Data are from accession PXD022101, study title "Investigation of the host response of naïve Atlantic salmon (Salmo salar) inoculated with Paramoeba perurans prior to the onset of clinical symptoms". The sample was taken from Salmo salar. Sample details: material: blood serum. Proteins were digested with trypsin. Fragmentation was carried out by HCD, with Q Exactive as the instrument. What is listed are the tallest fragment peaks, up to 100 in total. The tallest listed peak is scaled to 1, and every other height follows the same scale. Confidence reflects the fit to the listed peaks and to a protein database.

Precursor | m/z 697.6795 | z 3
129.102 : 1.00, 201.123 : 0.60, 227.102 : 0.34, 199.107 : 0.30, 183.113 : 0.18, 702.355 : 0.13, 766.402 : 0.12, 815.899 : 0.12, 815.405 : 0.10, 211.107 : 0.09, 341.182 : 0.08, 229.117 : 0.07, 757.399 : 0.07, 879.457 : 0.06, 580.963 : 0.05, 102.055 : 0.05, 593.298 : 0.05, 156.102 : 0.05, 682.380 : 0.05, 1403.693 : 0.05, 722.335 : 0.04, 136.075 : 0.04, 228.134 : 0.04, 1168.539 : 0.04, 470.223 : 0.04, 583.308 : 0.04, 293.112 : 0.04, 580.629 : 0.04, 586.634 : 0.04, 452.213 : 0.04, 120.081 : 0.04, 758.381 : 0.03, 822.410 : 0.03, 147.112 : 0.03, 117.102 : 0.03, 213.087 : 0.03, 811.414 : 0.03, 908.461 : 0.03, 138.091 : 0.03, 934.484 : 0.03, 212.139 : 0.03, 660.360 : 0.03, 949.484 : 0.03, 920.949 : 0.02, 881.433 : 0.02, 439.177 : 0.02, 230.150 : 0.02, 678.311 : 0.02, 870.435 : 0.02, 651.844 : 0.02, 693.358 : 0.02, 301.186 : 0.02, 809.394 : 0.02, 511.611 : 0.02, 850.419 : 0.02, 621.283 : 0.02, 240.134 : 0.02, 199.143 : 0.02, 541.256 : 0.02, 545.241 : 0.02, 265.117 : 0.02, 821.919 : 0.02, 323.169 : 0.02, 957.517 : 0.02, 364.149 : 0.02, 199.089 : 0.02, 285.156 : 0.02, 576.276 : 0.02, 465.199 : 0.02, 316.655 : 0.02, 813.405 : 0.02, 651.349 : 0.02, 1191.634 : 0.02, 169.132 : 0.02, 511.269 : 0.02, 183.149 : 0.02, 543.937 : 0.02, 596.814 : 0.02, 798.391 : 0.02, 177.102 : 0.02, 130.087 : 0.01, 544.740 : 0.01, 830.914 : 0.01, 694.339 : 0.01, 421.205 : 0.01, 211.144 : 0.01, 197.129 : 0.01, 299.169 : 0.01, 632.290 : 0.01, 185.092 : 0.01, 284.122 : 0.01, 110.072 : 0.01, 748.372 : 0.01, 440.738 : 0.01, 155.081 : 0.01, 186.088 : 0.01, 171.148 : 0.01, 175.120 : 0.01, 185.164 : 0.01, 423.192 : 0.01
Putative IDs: unknown